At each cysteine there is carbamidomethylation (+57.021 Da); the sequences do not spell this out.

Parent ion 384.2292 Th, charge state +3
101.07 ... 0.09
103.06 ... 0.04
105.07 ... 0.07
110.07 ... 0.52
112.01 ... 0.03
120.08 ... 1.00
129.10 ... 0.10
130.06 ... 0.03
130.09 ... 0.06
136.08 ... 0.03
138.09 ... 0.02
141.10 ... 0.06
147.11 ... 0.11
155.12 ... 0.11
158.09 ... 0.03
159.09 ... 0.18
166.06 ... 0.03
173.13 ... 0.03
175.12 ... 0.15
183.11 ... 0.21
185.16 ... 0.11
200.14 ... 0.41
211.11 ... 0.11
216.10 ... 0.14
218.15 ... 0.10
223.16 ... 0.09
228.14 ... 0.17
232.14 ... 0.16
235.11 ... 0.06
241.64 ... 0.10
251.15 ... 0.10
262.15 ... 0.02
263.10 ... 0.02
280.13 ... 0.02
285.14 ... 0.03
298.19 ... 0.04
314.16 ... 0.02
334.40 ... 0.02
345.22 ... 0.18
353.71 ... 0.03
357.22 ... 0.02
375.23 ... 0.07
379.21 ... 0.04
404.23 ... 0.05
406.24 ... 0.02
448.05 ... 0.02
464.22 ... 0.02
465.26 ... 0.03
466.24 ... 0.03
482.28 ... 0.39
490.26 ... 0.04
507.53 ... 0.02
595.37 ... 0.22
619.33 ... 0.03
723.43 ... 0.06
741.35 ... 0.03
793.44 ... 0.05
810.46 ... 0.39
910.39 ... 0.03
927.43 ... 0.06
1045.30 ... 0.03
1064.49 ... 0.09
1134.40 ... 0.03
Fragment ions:
y1 175.12
y2 232.14
y3 345.22
y4 482.28
y4^2+ 241.64
y5 595.37
y5^2+ 298.19
y6 723.43
y7 810.46
b2 228.14
y1-NH3 158.09
y4-NH3 465.26
y7-NH3 793.44
b2-NH3 211.11
a2 200.14
internal SQ 216.10
internal IH-CO 223.16
internal IH 251.15
internal QIH 379.21
internal SQIH 466.24
imm(Q) 101.07
imm(H) 110.07
Proposed peptide: INISQIHIGR
Posterior probability: 99%
Mods: none
Molecular formula: C50H87N17O14
Monoisotopic mass: 1149.6618 Da
Mass error: +3.4 ppm
Explained intensity: 53%
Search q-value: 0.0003
Order taken from the database: I1-N2
Likely also present: LVLFHGENHDLSR (4+), giving y2 262.15, y3 375.23, y4 490.26, y8 927.43, y9 1064.49

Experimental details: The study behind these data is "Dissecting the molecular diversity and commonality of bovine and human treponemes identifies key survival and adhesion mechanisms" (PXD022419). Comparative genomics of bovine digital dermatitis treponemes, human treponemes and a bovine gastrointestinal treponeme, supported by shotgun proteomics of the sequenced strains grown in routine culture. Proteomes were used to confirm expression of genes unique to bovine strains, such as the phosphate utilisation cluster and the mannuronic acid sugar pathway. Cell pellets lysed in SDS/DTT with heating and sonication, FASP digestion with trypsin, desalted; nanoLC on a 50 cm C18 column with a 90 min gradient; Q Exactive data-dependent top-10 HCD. Recorded for this sample: organism: Treponema pedis; material: cell pellet. The digest was prepared with trypsin. Acquisition instrument: Q Exactive.